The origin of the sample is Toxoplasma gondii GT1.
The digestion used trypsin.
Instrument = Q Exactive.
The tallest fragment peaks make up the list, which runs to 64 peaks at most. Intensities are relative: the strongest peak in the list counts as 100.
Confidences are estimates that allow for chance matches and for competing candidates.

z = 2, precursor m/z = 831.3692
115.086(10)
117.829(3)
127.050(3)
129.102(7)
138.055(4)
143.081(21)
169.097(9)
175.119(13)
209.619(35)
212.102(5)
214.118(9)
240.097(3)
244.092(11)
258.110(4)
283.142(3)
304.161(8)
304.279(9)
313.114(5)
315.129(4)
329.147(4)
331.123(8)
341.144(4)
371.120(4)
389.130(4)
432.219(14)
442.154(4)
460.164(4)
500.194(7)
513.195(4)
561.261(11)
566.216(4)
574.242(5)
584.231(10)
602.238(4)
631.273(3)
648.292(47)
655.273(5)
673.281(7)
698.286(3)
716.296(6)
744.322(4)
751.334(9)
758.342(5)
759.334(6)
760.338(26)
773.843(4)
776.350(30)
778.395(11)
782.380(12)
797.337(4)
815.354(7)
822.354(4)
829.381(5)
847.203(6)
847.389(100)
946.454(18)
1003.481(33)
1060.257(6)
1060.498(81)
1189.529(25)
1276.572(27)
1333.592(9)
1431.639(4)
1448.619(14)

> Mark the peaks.
115.086  a2
143.081  b2
175.119  y1
214.118  b3
240.097  int EQ-H2O
244.092  int AN(deam)G
258.110  int EQ
304.161  y2
315.129  int AAN(deam)G
329.147  b4
331.123  int AN(deam)GS
389.130  int N(deam)GSE
432.219  y3
561.261  y4
574.242  a7
584.231  b7-H2O
602.238  b7
631.273  y5-NH3
648.292  y5
751.334  y15-H2O++
758.342  y6-H2O
759.334  y6-NH3
760.338  y15++
776.350  y6
797.337  b10-H2O
815.354  b10
822.354  prec-H2O++
829.381  y7-H2O
847.389  y7
946.454  y8
1003.481  y9
1060.498  y10
1189.529  y11
1276.572  y12
1333.592  y13
1448.619  y14

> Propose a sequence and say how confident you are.
  AAAN(deam)GSEGGVAQSEQER (prob. 0.99)

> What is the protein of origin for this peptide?
Rhoptry neck protein RON1 (TGGT1_310010, S7UT16), residues 66 to 82.

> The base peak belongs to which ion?
The signal at m/z 847.389 is annotated y7: the last 7 residues (AQSEQER), charge 1+.

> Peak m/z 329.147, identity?
m/z 329.147 is due to b4, that is, the first 4 residues (AAAN), charge 1+.